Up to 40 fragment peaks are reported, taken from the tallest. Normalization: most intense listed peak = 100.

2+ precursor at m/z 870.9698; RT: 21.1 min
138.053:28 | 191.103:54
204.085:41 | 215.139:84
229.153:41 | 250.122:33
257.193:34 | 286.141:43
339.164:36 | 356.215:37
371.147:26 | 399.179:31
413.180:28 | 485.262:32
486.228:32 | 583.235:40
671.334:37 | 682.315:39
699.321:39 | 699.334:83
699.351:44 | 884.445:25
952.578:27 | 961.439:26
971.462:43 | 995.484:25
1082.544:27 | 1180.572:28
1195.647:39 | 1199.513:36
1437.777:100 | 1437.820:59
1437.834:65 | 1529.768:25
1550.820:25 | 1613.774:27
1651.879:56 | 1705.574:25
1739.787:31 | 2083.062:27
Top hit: SPTAENVGKPTIIEITA
Estimated confidence: strong, 90%
Mods: none | Elemental formula: C76H129N19O27 | Calculated mass: 1739.9305 Da | Mass error: -3.1 ppm | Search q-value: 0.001 | Order not fixed by the main ion series: S1-T3, A4-E5, N6-V7, G8-K9, P10-T11, I13-E14
Peak labels:
1437.78: b14
699.33: b7
1651.88: b16
191.10: y2
286.14: b3
583.24: b6-NH3
1195.65: b12
682.32: b7-NH3
671.33: a7
339.16: b4-H2O
486.23: b5
1082.54: b11
884.45: b9
1550.82: b15

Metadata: Sample source (organism): Homo sapiens. Sample conditions: run type: fraction series; strain: IHW09090; material: HLA-homozygous B lymphoblastoid cells; medium: RPMI with 15% fetal bovine serum and sodium pyruvate; extract: HLA-DQ-bound peptides (SPVL3 antibody affinity eluate); fraction: RP-HPLC fraction 21. Keep in mind that nobody digested this sample with a protease before measuring it. Which instrument? TripleTOF 5600.